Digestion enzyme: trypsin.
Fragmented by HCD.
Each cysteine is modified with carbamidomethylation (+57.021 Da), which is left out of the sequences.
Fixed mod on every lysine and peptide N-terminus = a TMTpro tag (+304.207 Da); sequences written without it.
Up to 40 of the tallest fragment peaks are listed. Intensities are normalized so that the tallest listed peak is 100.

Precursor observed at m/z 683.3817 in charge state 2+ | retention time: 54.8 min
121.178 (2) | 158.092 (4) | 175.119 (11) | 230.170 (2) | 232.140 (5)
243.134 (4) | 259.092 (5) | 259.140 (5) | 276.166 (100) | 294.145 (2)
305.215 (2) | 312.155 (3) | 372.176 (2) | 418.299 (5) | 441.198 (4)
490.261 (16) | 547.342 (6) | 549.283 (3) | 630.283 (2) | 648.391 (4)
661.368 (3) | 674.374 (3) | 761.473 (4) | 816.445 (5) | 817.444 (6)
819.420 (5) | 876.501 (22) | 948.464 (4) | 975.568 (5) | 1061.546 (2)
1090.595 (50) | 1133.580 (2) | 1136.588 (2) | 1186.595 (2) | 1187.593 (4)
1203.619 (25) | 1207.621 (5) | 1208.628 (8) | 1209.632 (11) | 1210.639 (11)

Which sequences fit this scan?
1. LETLDVDTR, 99%

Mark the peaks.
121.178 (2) [?] | 158.092 (4) [y1-NH3] | 175.119 (11) [y1] | 230.170 (2) [?] | 232.140 (5) [?]
243.134 (4) [?] | 259.092 (5) [?] | 259.140 (5) [y2-NH3] | 276.166 (100) [y2] | 294.145 (2) [y5-H2O²⁺]
305.215 (2) [intact tag] | 312.155 (3) [?] | 372.176 (2) [?] | 418.299 (5) [b1] | 441.198 (4) [?]
490.261 (16) [y4] | 547.342 (6) [b2] | 549.283 (3) [?] | 630.283 (2) [?] | 648.391 (4) [b3]
661.368 (3) [?] | 674.374 (3) [prec-H2O²⁺] | 761.473 (4) [b4] | 816.445 (5) [?] | 817.444 (6) [?]
819.420 (5) [y7] | 876.501 (22) [b5] | 948.464 (4) [y8] | 975.568 (5) [b6] | 1061.546 (2) [?]
1090.595 (50) [b7] | 1133.580 (2) [?] | 1136.588 (2) [?] | 1186.595 (2) [?] | 1187.593 (4) [?]
1203.619 (25) [?] | 1207.621 (5) [?] | 1208.628 (8) [?] | 1209.632 (11) [?] | 1210.639 (11) [?]

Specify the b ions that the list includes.
b1, b2, b3, b4, b5, b6 and b7.

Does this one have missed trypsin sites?
The peptide contains none.

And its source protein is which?
Cyclin-T2 (Ccnt2, Q7TQK0), residues 442 to 450.